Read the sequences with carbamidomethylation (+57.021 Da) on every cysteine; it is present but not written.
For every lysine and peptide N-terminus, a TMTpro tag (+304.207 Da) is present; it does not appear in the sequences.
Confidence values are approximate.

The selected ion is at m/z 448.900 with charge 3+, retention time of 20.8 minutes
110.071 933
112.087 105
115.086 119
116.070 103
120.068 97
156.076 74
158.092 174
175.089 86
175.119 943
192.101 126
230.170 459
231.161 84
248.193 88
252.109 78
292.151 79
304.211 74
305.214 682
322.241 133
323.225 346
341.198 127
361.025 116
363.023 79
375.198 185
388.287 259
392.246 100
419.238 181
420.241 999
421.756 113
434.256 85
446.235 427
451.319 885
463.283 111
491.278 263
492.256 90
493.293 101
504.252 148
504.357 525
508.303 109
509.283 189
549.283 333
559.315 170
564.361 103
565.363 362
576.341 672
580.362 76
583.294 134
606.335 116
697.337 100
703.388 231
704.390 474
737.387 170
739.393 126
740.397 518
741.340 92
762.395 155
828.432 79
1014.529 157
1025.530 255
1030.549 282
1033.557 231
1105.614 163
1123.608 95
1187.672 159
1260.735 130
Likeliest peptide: N(+0.98)EVNHAAER (prob. 99%)
Formula: C49[13C]7H90N16[15N]2O20 | Calculated monoisotopic mass: 1343.6754 Da | Bonds covered: 7 of 8 | Protein match: Leucine-rich repeat-containing protein 1 (Lrrc1, Q80VQ1) | Species: Mus musculus | Precursor neutral mass: 1343.678 Da
Marked peaks: 110.071 (imm. H); 112.087 (imm. R-NH3); 158.092 (y1-NH3); 175.119 (y1); 292.151 (y5^2); 305.214 (tag ion); 375.198 (y3); 392.246 (a1); 420.241 (b1); 446.235 (y4); 549.283 (b2); 583.294 (y5); 697.337 (y6); 762.395 (b4)

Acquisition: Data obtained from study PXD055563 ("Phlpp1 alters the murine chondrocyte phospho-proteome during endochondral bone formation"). The biological source of the sample is Mus musculus. Experimental condition: material: chondrocytes; extract: total protein (unenriched); fraction: 03. Digestion: trypsin. Analysis was carried out on Orbitrap Fusion Lumos.